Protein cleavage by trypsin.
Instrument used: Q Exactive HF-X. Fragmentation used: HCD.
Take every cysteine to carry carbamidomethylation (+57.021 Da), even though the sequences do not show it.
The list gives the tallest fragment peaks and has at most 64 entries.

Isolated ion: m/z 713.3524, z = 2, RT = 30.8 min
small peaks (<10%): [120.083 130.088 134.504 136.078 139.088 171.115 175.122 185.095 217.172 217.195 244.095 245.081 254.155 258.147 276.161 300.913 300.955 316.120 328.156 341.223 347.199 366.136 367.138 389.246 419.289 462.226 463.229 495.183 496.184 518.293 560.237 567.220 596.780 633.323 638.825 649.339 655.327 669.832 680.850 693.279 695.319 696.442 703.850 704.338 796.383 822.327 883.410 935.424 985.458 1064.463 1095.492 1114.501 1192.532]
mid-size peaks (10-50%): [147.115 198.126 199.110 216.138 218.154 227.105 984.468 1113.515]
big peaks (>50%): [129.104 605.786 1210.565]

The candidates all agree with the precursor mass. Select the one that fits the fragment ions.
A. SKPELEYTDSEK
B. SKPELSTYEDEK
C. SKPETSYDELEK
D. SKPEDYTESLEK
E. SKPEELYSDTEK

The answer is C. Matching b and y ions: 8 for A, 8 for B, 11 for C, 9 for D and 8 for E.

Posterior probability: 0.99
Assigned peaks: 147.115 y(1) | 276.161 y(2) | 389.246 y(3) | 518.293 y(4) | 633.323 y(5) | 796.383 y(6) | 883.410 y(7) | 984.468 y(8) | 1113.515 y(9) | 1210.565 y(10) | 605.786 y(10) 2+ | 669.832 y(11) 2+ | 216.138 b(2) | 129.104 y(1)-H2O | 130.088 y(1)-NH3 | 258.147 y(2)-H2O | 1095.492 y(9)-H2O | 596.780 y(10)-H2O 2+ | 198.126 b(2)-H2O | 199.110 b(2)-NH3 | 227.105 int. PE | 245.081 int. DE | 328.156 int. PET | 366.136 int. SYD | 495.183 int. SYDE | 693.279 int. PETSYD | 136.078 immonium Y